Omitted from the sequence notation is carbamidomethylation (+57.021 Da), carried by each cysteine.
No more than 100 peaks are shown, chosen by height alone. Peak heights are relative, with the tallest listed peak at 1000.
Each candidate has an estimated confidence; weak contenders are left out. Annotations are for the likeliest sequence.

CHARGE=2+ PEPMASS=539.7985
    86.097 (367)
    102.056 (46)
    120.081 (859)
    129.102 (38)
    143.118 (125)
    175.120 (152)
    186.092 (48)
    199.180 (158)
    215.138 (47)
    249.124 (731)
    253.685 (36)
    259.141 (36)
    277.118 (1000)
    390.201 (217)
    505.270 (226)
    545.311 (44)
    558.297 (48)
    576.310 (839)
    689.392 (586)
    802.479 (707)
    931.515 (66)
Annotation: 175.120 is y1 +R; 505.270 is y4 +TQT; 576.310 is y5 +A; 689.392 is y6 +L; 802.479 is y7 +L; 931.515 is y8 +E; 277.118 is b2 +FE; 390.201 is b3 +L; 259.141 is y2-NH3; 558.297 is y5-H2O; 249.124 is a2; 86.097 is Imm-L/I; 102.056 is Imm-E; 120.081 is Imm-F
Proposed peptide: FELLATQTR
Estimated probability: 0.99
Elemental formula: C48H79N13O15; Monoisotopic mass: 1077.5819 Da; Mass error: +0.5 ppm; Explained intensity: 92%; Bonds covered: 6 of 8; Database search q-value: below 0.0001; Order not shown by the fragments: T6-T8

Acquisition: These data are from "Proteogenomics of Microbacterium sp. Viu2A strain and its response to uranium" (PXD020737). Biological source: Microbacterium sp. The sample: strain: Viu2A. Digestion: trypsin. The instrument was Q Exactive HF.